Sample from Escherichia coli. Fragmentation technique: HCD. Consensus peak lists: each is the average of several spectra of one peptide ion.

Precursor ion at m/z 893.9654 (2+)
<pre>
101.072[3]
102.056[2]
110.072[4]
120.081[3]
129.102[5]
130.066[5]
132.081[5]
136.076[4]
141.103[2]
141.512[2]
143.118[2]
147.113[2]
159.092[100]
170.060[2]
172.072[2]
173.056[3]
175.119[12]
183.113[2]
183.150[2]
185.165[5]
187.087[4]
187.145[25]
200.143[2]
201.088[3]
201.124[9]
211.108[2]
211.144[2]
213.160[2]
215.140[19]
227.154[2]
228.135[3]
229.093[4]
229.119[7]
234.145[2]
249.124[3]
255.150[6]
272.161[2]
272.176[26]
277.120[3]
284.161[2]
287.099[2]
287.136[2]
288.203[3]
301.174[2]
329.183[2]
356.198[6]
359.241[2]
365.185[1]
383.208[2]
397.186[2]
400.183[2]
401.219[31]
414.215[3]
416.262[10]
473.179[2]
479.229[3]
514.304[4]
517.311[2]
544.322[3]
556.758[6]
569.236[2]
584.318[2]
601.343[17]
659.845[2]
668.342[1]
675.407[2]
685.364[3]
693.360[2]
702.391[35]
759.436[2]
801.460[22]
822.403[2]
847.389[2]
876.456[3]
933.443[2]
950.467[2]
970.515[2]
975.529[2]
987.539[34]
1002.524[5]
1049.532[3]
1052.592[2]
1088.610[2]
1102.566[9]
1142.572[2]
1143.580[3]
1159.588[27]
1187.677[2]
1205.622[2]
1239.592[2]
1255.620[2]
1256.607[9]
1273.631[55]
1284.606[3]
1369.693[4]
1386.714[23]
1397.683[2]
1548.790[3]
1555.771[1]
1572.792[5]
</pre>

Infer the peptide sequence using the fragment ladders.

The neutral mass calculated from the precursor m/z 893.9654 and charge 2+ is 1785.916 Da.

y ladder, starting at 19.018 for water plus a proton, read from the C-terminus:
y1 175.119: +156.101 = R
y2 288.203: +113.084 = L/I
y3 359.241: +71.038 = A
y4 416.262: +57.021 = G
y5 544.322: +128.060 = Q
y6 601.343: +57.021 = G
y7 702.391: +101.048 = T
y8 801.460: +99.069 = V
y9 987.539: +186.079 = W
y10 1102.566: +115.027 = D
y11 1159.588: +57.022 = G
y12 1273.631: +114.043 = N
y13 1386.714: +113.083 = L/I
y14 1572.792: +186.078 = W
How far from the last y ion to MH+? 214.13 = a gap that fits L/I + T (order open)

Reading from the N-terminal end, the b series starts at a proton (1.007):
b2 215.140: +214.133 = a gap that fits L/I + T (order open)
b3 401.219: +186.079 = W
b4 514.304: +113.085 = L/I
b6 685.364: +171.060 = a gap that fits G + N (order open)

These steps get as far as {214.133}WLNGDWVTGQGALR, leaving the gaps open. L is written for L/I.

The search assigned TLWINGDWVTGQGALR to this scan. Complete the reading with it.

214.133 = TL (calculated 214.132)
Peptide mass: 1785.916 Da (calculated).

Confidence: very strong, 99%
Identified fragments:
m/z 101.072: Q immonium
m/z 159.092: W immonium
m/z 172.072: NG internal
m/z 173.056: GD internal
m/z 175.119: y1
m/z 183.113: VT-H2O internal
m/z 187.145: a2
m/z 200.143: IN-CO internal
m/z 201.124: VT internal
m/z 215.140: b2
m/z 228.135: IN internal
m/z 287.099: NGD internal
m/z 287.136: TGQ internal
m/z 288.203: y2
m/z 359.241: y3
m/z 383.208: b3-H2O
m/z 400.183: INGD internal
m/z 401.219: b3
m/z 414.215: WIN internal
m/z 416.262: y4
m/z 473.179: NGDW internal
m/z 514.304: b4
m/z 544.322: y5
m/z 584.318: y6-NH3
m/z 601.343: y6
m/z 668.342: b6-NH3
m/z 685.364: b6
m/z 702.391: y7
m/z 801.460: y8
m/z 970.515: y9-NH3
m/z 987.539: y9
m/z 1102.566: y10
m/z 1159.588: y11
m/z 1255.620: y12-H2O
m/z 1256.607: y12-NH3
m/z 1273.631: y12
m/z 1369.693: y13-NH3
m/z 1386.714: y13
m/z 1555.771: y14-NH3
m/z 1572.792: y14